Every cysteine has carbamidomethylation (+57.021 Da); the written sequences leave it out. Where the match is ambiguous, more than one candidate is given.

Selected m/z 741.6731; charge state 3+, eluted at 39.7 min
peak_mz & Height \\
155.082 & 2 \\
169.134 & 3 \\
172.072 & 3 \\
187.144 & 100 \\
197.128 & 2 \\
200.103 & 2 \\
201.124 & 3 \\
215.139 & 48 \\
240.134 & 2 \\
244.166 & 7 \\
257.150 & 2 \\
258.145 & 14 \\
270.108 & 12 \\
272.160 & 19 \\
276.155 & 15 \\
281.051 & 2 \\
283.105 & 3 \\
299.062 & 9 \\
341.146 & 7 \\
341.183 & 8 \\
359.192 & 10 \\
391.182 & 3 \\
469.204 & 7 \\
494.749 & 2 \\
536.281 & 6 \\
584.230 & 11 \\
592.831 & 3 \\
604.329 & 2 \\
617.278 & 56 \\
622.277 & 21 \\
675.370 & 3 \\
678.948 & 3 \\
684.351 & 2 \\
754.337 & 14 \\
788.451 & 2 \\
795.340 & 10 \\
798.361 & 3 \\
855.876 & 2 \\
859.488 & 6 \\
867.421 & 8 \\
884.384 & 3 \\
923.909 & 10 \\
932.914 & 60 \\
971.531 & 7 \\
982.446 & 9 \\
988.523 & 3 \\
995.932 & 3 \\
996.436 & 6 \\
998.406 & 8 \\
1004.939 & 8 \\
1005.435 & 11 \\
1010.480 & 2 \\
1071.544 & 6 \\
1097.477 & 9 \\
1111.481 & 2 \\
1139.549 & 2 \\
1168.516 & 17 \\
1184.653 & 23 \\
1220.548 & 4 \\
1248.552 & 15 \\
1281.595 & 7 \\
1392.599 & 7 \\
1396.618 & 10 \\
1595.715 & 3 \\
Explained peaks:
155.08: int. PG
187.14: a(2)
197.13: b(2)-18
200.10: int. AQ
215.14: b(2)
244.17: a(3)
258.15: y(2)-18
270.11: int. PGD
272.16: b(3)
276.16: y(2)
341.15: int. PGDA
341.18: b(4)-18
359.19: b(4)
391.18: y(3)
469.20: int. PGDAQ
584.23: int. PGDAQD
617.28: y(5)
754.34: y(6)
798.36: y(14)^2
855.88: y(15)^2
867.42: y(7)
884.38: y(16)^2
923.91: y(17)-18^2
932.91: y(17)^2
982.45: y(8)
995.93: y(19)-18^2
996.44: y(19)-17^2
1004.94: y(19)^2
1005.44: y(19)^2 isotope
1097.48: y(9)
1168.52: y(10)
1281.60: y(11)
1396.62: y(12)
1595.72: y(14)
Call: TLGSPGDAQDLADDLHPEDEK
Posterior probability: 99%
Could also be: none found
Calculated mass: 2221.9975 Da; Explained intensity: 76%; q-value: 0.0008; Protein's organism: Synechocystis sp.; Residues whose order the peaks leave open: T1-L2, A8-Q9, P17-E18, E20-K21

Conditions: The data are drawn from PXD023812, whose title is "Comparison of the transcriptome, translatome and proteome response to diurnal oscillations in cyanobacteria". The biological material was derived from Synechocystis sp. PCC 6803 substr. GT-I. The sample: strain: PCC 6803 substrain GT-I; material: cells; medium: BG-11; setting: turbidostat photobioreactor, artificial day-night light regime, 7% CO2. Proteolysis was carried out with trypsin. The instrument in this experiment was Q Exactive HF; ions were fragmented by HCD.